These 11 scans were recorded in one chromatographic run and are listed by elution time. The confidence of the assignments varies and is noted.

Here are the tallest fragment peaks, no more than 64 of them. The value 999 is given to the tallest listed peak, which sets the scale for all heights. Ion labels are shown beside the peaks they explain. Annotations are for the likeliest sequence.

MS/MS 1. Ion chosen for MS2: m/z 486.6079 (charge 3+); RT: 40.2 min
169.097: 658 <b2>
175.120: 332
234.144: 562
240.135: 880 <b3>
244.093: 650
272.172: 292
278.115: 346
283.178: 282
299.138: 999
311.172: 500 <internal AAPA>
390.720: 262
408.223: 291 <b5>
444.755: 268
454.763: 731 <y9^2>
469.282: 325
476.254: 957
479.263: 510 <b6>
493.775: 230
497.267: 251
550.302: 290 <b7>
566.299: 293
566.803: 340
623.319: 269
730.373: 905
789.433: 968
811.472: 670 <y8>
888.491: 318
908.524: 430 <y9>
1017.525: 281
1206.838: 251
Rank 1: PAAPAAAPPAEKAPAK
ID confidence: 90%
Mods: none | Molecular formula: C66H108N18O19

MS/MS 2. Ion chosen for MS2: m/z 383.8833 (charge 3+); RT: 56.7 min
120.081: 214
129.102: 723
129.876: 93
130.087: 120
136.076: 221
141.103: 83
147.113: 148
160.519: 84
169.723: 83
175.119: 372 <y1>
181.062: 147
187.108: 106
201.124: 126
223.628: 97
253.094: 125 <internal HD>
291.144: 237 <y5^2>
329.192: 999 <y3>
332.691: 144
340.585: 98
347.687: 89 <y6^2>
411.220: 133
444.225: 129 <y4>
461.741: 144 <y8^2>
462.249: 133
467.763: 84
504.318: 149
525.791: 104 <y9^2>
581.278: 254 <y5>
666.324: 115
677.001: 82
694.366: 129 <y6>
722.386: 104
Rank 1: VKDIIHDPGR
ID confidence: 99%
Mods: none | Molecular formula: C50H84N16O15

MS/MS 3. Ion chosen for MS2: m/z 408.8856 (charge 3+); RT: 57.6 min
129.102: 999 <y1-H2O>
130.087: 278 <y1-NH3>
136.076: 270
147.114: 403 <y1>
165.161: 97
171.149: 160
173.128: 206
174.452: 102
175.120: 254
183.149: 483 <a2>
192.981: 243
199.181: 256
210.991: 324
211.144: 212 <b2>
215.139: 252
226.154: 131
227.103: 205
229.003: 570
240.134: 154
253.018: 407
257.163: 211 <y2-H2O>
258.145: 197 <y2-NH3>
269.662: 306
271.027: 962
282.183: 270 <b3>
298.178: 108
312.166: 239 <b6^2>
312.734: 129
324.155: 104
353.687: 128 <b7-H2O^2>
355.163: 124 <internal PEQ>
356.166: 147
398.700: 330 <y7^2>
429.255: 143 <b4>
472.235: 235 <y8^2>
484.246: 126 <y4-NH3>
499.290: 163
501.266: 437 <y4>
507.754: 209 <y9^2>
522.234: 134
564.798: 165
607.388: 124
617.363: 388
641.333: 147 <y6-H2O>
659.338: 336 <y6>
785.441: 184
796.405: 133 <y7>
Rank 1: PLAFHGTPEQK
ID confidence: 99%
Mods: none | Molecular formula: C56H85N15O16

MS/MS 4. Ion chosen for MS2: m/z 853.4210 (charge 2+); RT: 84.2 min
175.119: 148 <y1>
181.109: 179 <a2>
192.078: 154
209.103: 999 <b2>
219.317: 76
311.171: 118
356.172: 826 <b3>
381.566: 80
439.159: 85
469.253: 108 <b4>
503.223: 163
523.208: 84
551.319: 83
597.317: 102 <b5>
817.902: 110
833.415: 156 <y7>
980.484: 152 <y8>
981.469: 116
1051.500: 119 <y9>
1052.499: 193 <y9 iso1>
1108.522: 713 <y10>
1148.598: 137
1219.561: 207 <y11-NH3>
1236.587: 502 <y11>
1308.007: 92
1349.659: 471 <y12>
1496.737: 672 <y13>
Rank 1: AHFLQGAFSEEELAR at M+1
ID confidence: 99%
Mods: none | Molecular formula: C76H113N21O24

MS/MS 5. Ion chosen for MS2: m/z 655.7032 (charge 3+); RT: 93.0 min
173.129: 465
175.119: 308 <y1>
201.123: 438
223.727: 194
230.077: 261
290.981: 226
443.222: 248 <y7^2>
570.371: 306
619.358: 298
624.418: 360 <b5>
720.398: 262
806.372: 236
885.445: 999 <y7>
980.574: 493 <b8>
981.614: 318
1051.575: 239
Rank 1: RLLLQIENVPENQLER at M+1
ID confidence: 90%
Mods: none | Molecular formula: C85H146N26O27

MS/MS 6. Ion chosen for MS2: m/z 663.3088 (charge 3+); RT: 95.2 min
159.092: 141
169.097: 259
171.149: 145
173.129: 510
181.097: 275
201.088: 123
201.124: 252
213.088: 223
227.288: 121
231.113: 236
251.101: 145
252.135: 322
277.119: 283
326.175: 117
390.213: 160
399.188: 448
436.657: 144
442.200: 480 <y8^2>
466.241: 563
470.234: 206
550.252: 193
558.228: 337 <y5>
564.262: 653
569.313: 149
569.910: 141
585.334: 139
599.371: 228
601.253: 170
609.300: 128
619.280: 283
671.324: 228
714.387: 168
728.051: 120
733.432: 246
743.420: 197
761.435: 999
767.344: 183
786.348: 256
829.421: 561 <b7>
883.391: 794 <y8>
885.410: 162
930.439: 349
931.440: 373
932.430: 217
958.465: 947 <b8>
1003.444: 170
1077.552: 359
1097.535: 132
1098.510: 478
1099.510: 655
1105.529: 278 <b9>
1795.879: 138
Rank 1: LRFPAEDEFPDLSSHNN
ID confidence: 90%
Mods: none | Molecular formula: C87H126N24O30

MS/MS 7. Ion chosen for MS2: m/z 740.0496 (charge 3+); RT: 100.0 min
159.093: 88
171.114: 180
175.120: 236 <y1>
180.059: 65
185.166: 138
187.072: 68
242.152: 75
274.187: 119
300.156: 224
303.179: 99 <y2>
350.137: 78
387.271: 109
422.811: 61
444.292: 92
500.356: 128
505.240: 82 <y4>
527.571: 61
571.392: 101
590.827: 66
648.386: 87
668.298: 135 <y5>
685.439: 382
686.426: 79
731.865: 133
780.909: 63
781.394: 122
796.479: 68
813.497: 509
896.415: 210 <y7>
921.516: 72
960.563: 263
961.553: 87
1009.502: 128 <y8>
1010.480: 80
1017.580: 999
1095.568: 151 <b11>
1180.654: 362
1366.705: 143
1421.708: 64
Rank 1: IIASHQMLSGGIIDIYSDQR at M+1
ID confidence: 90%
Mods: none | Molecular formula: C96H157N27O31S

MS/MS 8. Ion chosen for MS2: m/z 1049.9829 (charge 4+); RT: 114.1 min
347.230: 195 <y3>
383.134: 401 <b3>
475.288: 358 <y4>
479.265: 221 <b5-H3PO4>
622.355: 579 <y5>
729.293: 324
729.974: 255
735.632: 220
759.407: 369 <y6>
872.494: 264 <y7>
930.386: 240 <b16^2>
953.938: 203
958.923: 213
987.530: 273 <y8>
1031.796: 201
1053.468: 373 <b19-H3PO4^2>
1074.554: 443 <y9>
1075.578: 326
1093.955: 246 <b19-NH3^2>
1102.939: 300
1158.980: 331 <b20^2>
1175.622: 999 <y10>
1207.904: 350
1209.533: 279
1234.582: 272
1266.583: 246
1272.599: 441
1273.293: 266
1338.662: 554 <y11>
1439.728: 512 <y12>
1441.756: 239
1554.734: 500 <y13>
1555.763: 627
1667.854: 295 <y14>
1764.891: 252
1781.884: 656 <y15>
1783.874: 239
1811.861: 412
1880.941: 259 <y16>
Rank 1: SKS(ph)PPPPEEEAKDEEEDQTLVNLDTYTSDLHFQISK
ID confidence: 80%
Next best: S(ph)KSPPPPEEEAKDEEEDQTLVNLDTYTSDLHFQISK 15%
The doubt is over which residue is modified.

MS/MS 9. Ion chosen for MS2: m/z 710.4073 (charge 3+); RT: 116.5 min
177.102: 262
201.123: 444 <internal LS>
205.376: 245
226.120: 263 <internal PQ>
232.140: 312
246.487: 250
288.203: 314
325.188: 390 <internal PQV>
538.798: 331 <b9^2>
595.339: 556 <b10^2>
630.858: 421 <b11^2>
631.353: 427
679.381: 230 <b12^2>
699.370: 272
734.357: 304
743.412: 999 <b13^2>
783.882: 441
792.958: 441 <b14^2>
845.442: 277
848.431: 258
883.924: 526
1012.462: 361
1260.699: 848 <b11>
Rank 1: HRLLAEQEVLAPQVVLSLGG
ID confidence: 90%
Mods: none | Molecular formula: C95H161N27O28

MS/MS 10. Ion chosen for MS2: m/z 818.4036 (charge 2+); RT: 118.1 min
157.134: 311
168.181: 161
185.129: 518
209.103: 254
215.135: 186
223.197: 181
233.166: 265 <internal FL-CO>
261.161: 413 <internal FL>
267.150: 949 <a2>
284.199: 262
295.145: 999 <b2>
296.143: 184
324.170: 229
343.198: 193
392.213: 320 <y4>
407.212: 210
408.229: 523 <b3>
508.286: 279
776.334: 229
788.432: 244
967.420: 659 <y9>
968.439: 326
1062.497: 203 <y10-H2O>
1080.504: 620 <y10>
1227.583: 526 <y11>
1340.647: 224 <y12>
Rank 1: FFLFIDTTEETGSK at M+1
ID confidence: 90%
Mods: none | Molecular formula: C76H111N15O25

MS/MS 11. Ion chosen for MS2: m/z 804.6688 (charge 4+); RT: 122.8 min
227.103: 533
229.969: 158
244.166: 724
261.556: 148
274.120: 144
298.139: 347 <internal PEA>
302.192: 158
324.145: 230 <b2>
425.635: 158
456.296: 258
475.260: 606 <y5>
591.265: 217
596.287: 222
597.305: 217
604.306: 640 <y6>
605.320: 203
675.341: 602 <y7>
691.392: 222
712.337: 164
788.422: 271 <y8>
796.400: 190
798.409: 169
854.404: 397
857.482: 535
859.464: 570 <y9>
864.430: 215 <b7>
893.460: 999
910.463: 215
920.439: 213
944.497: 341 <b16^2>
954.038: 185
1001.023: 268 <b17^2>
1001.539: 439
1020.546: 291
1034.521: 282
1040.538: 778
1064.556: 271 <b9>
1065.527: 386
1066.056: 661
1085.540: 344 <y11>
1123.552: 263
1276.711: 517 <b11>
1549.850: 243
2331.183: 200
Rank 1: HWLQGIELSLVPHYDVLEPEALAEGVSGR at M+1
ID confidence: 90%
Mods: none | Molecular formula: C146H224N38O44

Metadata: The sample is from Mus musculus. Digestion: trypsin. The instrument in this experiment was Orbitrap Exploris 480; ions were fragmented by HCD.